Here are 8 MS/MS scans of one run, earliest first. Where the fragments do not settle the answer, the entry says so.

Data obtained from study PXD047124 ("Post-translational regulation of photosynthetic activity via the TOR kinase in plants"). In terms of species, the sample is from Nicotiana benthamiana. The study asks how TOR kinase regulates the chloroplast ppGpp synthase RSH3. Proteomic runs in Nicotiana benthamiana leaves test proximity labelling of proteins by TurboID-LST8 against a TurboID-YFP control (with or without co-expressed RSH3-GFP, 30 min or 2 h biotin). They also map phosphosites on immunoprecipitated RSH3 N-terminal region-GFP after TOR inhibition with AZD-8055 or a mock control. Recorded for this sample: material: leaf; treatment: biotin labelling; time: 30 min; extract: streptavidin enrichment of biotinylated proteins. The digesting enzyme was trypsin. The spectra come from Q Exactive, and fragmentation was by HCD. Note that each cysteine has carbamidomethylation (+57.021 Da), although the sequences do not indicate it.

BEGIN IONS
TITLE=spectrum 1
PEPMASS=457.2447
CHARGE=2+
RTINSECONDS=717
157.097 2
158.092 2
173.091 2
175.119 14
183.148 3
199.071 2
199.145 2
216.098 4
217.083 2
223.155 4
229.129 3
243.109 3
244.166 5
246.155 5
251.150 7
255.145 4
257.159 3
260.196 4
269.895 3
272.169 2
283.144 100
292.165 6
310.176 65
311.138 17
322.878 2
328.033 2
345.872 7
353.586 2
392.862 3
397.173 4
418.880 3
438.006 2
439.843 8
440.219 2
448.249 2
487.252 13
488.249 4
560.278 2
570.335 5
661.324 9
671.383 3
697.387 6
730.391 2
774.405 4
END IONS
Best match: none found

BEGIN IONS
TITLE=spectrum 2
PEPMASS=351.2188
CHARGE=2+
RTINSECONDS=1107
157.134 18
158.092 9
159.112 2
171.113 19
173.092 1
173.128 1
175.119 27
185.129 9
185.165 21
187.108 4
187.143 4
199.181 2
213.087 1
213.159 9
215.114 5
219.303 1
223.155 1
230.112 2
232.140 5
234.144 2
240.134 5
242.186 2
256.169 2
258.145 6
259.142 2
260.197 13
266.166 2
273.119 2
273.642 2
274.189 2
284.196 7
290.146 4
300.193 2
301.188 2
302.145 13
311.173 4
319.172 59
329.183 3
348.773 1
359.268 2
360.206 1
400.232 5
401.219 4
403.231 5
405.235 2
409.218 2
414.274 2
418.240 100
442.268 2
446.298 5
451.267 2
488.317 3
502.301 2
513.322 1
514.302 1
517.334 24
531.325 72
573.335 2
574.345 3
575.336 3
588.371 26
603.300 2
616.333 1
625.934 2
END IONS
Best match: GLIVSGR, probability 0.85
Elemental formula: C30H56N10O9 | Precursor mass error: -0.2 ppm | Matched intensity: 66% | Bond coverage: 5 of 6 | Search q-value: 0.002
Peak assignments: 158.092 [y1-NH3+]; 159.112 [internal-VS-CO]; 171.113 [b2+]; 175.119 [y1+]; 185.165 [internal-IV-CO]; 187.108 [internal-VS]; 213.159 [internal-IV]; 215.114 [y2-NH3+]; 232.140 [y2+]; 266.166 [y5++]; 284.196 [b3+]; 300.193 [internal-IVS]; 302.145 [y3-NH3+]; 319.172 [y3+]; 400.232 [y4-H2O+]; 418.240 [y4+]; 514.302 [y5-NH3+]; 531.325 [y5+]
Probable second peptide in the scan: LAASVLK [z=2] - 185.129 [b2+]; 260.197 [y2+]; 442.268 [b5+]; 446.298 [y4+]; 517.334 [y5+]; 588.371 [y6+]

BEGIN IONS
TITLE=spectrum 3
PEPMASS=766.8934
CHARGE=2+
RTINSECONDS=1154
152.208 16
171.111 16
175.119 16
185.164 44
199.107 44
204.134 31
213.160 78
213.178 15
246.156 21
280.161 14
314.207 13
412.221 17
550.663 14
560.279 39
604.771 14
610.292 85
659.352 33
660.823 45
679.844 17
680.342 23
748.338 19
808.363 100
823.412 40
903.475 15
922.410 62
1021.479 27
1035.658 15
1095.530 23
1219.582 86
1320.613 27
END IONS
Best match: unassigned

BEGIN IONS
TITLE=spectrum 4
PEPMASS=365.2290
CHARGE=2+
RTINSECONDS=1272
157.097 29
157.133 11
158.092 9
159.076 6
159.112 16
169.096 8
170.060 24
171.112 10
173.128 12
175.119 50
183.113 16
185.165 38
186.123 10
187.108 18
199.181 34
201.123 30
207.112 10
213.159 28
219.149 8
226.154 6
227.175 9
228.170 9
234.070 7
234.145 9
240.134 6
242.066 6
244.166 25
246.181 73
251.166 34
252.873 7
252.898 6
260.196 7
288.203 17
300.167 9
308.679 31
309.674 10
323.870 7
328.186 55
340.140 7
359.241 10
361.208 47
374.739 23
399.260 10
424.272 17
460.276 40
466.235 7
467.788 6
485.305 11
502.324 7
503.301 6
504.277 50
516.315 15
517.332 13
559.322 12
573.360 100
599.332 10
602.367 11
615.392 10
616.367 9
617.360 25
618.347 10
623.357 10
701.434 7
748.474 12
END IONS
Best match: GVLVDVK, probability 0.50
Peak assignments: 157.097 [b2+]; 228.170 [y2-H2O+]; 246.181 [y2+]; 328.186 [internal-LVD]; 361.208 [y3+]; 460.276 [y4+]; 573.360 [y5+]

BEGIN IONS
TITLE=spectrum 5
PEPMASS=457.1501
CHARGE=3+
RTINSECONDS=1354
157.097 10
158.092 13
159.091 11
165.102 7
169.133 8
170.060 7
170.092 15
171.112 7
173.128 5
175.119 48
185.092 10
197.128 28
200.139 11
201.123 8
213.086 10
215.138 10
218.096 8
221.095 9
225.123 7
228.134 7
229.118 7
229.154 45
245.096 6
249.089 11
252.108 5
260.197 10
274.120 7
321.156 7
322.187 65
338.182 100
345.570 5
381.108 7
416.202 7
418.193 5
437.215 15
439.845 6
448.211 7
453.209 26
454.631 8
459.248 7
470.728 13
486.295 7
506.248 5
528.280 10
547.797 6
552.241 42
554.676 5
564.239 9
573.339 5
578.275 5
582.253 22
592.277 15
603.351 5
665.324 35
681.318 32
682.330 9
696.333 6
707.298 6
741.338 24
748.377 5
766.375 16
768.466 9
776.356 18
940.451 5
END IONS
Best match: not identified

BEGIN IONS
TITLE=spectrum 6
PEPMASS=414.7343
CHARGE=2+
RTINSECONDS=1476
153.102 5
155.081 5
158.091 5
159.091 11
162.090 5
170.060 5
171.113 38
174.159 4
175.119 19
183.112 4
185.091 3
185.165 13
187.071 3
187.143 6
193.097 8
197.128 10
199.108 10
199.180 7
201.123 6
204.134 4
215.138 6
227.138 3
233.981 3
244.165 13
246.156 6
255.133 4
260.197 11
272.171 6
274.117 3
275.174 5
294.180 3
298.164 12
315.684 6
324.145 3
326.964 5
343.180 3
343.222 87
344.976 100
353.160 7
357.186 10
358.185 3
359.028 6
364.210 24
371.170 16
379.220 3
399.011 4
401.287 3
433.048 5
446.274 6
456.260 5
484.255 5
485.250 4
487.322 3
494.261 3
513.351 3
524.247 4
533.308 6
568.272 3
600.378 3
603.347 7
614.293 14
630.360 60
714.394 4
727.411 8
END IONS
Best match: TPPSWLK, probability 0.70
Peak assignments: 159.091 [immonium W]; 171.113 [a2+]; 199.108 [b2+]; 260.197 [y2+]; 315.684 [y5++]; 353.160 [internal-PSW-H2O]; 364.210 [y6++]; 371.170 [internal-PSW]; 446.274 [y3+]; 484.255 [internal-PSWL]; 533.308 [y4+]; 630.360 [y5+]; 727.411 [y6+]

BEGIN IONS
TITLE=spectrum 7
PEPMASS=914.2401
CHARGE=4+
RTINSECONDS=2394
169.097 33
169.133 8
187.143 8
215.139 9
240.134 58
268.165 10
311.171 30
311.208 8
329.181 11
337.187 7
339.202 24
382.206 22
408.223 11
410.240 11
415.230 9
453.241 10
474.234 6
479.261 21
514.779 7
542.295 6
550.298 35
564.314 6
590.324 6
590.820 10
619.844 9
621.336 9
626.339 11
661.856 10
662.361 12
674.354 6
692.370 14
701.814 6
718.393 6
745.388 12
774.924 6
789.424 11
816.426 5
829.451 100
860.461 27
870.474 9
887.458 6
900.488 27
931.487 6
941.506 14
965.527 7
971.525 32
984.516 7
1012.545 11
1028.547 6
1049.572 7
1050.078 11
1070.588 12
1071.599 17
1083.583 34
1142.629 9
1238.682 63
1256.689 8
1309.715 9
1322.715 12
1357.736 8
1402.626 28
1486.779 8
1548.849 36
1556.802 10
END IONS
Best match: no peptide assigned

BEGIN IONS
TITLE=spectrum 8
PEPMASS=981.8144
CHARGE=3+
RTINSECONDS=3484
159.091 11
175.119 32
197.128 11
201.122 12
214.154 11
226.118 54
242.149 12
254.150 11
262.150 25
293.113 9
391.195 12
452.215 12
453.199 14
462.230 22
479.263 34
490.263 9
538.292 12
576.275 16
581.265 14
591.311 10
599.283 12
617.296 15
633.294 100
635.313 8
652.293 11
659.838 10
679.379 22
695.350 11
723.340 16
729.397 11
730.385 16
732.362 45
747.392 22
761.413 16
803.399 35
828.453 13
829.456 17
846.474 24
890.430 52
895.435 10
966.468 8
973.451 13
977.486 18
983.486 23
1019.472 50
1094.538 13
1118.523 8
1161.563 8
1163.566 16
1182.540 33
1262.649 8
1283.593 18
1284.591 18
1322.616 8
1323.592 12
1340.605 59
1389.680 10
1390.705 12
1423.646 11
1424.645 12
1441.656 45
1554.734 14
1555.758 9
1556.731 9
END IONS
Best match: no confident match